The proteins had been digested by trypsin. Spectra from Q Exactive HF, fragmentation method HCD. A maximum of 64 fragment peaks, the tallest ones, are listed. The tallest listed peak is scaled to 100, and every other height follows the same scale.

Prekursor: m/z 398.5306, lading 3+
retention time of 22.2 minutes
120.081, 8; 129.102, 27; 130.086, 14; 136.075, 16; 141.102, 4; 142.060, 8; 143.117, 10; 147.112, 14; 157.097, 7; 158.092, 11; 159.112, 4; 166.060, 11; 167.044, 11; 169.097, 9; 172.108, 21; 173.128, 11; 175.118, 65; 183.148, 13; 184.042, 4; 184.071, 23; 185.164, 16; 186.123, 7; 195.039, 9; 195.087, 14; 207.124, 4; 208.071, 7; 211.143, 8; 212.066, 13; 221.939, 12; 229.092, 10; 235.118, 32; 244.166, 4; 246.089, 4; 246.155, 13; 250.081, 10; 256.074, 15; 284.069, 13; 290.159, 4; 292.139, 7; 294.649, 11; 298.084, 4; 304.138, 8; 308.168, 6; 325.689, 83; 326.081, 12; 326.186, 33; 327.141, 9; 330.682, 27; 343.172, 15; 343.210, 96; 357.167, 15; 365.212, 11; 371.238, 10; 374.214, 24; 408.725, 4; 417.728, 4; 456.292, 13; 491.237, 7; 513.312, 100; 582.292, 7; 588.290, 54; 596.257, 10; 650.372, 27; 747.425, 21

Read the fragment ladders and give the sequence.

The neutral mass of the precursor (m/z 398.5306, 3+) is 1192.570 Da.

We read the y series from the C-terminus, starting from water plus a proton (19.018):
y1 175.118: +156.100 = R
y2 246.155: +71.037 = A
y3 343.210: +97.055 = P
y4 456.292: +113.082 = L/I
y5 513.312: +57.020 = G
y6 650.372: +137.060 = H
y7 747.425: +97.053 = P
From the last y ion up to MH+: 446.15 = a gap, not read here

Together the steps give <gap 446.15>PHGLPAR, with each open stretch written as its mass. L = Leu or Ile.

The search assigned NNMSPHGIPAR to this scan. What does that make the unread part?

446.15 Da is NNMS, whose residues add up to 446.158.
The peptide's calculated mass is 1192.577 Da.

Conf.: secure
Matched peaks: PA-CO internal 141.102, y1-NH3 158.092, PA internal 169.097, y3++ 172.108, y1 175.118, IP-CO internal 183.148, HG internal 195.087, PH-CO internal 207.124, IP internal 211.143, b2-NH3 212.066, b2 229.092, PH internal 235.118, NM internal 246.089, y2 246.155, PHG internal 292.139, HGI internal 308.168, y6++ 325.689, y3 343.210, y7++ 374.214, y8-H2O++ 408.725, y8++ 417.728, y4 456.292, y5 513.312, y6 650.372, y7 747.425